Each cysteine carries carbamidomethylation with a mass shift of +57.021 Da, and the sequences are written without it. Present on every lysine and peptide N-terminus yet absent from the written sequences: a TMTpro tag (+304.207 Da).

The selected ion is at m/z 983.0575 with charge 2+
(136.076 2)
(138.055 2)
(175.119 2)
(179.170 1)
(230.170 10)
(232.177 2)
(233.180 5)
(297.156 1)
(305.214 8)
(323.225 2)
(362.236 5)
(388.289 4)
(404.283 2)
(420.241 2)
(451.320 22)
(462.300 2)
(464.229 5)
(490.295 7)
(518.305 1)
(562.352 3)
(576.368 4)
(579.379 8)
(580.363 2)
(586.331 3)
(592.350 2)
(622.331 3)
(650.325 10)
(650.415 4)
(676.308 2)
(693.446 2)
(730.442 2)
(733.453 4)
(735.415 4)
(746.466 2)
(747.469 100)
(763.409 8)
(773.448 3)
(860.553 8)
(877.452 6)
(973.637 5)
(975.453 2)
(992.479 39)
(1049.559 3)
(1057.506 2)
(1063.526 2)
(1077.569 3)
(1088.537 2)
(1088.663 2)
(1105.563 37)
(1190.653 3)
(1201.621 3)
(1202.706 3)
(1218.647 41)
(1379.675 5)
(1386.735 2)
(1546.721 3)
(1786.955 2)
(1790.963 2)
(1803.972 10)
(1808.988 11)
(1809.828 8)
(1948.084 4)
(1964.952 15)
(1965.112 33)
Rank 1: GQCINDLIPAQK - near certain
Mods: only the fixed ones; Calculated monoisotopic mass: 1964.1010 Da; Precursor mass error: -0.3 ppm; Intensity explained: 74%; Cleavages seen: 11 of 11; Protein: creatine kinase (CKB, A0A9F5N2P9); Taxon: Python bivittatus; Residues whose order the peaks leave open: none
Peak identities: 451.32 (y1), 579.38 (y2), 650.42 (y3), 747.47 (y4), 860.55 (y5), 973.64 (y6), 1088.66 (y7), 1202.71 (y8), 362.24 (b1), 490.30 (b2), 650.33 (b3), 763.41 (b4), 877.45 (b5), 992.48 (b6), 1105.56 (b7), 1218.65 (b8), 1386.74 (b10), 562.35 (y2-17), 730.44 (y4-17), 975.45 (b6-17), 1088.54 (b7-17), 1201.62 (b8-17), 462.30 (a2), 622.33 (a3), 735.42 (a4), 1077.57 (a7), 1190.65 (a8), 1965.11 (prec), 297.16 (int PAQ), 305.21 (intact tag)

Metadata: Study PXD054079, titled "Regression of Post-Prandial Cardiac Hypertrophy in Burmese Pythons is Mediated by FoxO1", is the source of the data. The origin of the sample is Python bivittatus. Experimental condition: material: heart ventricle tissue; mixed: pooled feeding timepoints (TMT multiplex). Cleavage enzyme: trypsin. The spectra were recorded on Q Exactive HF-X. Processing: isotope clusters collapsed and converted to charge 1; other peaks left as measured.